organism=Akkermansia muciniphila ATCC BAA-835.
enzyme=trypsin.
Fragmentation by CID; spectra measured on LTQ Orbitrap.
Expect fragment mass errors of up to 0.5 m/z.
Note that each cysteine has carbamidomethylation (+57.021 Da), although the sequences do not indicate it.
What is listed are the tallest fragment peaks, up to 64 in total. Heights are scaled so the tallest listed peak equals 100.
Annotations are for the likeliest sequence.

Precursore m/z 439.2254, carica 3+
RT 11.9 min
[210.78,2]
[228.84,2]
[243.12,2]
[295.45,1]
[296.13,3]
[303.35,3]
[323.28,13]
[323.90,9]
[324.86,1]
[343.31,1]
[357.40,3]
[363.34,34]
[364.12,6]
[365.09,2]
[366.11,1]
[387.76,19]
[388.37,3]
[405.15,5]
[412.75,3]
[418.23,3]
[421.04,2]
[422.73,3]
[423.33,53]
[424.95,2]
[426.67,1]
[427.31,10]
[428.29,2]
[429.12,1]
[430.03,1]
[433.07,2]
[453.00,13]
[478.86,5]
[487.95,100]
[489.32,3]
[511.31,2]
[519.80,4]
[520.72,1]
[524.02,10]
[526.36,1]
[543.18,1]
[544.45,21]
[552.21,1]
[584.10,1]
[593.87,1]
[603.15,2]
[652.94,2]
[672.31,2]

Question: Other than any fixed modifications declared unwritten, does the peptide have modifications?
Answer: The answer is no.

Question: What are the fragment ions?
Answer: 303.35 (y2), 323.28 (y5 2+), 363.34 (y9 3+), 387.76 (y6 2+), 418.23 (y3), 423.33 (y7 2+), 487.95 (y8 2+), 489.32 (y4), 544.45 (y9 2+)

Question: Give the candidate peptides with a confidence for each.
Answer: {"EVIEAERADQR": 0.99}

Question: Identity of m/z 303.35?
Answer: The annotation at m/z 303.35 is y2, which stands for the last 2 residues (QR), charge 1+.

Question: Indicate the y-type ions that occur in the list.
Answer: y2, y3, y4, y5, y6, y7, y8 and y9.

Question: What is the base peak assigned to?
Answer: The ion y8 2+ accounts for m/z 487.95: the last 8 residues (EAERADQR), charge 2+.